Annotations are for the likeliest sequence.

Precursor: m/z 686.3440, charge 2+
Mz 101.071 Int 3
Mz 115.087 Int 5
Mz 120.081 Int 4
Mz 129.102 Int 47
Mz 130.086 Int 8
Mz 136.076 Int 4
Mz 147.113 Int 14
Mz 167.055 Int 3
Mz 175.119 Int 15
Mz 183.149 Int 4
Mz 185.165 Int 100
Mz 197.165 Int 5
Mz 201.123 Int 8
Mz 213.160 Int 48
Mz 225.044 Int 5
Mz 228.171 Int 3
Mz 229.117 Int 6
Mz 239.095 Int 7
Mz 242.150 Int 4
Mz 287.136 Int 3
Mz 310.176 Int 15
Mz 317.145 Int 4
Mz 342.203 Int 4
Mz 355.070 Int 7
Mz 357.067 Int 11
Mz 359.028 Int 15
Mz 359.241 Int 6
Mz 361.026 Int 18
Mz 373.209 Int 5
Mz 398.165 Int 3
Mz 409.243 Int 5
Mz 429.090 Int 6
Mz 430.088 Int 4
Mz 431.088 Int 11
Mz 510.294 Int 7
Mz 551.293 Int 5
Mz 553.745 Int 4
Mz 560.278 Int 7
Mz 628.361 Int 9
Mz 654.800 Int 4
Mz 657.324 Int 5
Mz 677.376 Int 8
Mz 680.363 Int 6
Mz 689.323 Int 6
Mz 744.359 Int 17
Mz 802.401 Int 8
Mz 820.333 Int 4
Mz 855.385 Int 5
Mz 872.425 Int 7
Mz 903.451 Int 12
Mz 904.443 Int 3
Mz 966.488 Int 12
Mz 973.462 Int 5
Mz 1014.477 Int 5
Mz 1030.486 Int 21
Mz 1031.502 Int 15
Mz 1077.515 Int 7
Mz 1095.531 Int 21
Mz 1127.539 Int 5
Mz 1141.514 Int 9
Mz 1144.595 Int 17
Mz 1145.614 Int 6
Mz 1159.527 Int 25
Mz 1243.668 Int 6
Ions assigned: 147.113 y1 +K, 310.176 y2 +Y, 409.243 y3 +V, 510.294 y4 +T, 657.324 y5 +M(ox), 744.359 y6 +S, 872.425 y7 +Q, 973.462 y8 +T, 1030.486 y9 +G, 1159.527 y10 +E, 213.160 b2 +IV, 342.203 b3 +E, 129.102 y1-H2O, 130.086 y1-NH3, 680.363 y6-CH4SO, 855.385 y7-NH3, 966.488 y9-CH4SO, 1095.531 y10-CH4SO, 1141.514 y10-H2O, 185.165 a2, 201.123 int TV, 229.117 int VE, 287.136 int GTQ, 317.145 int TQS, 101.071 Q immonium, 136.076 Y immonium
Peptide matches: {"IVEGTQSM(ox)TVYK": 0.99}
Formula: C59H98N14O21S | Calculated monoisotopic mass: 1370.6752 Da | Backbone bonds with an ion: 10 of 11 | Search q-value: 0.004 | Source protein: D-xylose-binding periplasmic protein (Moth_2022, Q2RGX1) | Residues: 277-288 | Species: Moorella thermoacetica | Neutral mass: 1370.673 Da

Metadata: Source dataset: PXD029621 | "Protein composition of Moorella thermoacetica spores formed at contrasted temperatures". Organism: Moorella thermoacetica ATCC 39073. Spores lysed by bead beating, proteins given a short SDS-PAGE migration and in-gel trypsin digestion; nanoLC C18 75-min gradient on a Q Exactive Plus, data-dependent HCD, label-free spectral counting. Recorded for this sample: strain: ATCC 39073; material: spores; treatment: sporulation at 55 °C; medium: meat liver agar; extract: total spore protein extract. Peptides were produced with trypsin as the protease. Peptides were fragmented with HCD and the spectra were recorded on Exactive Plus.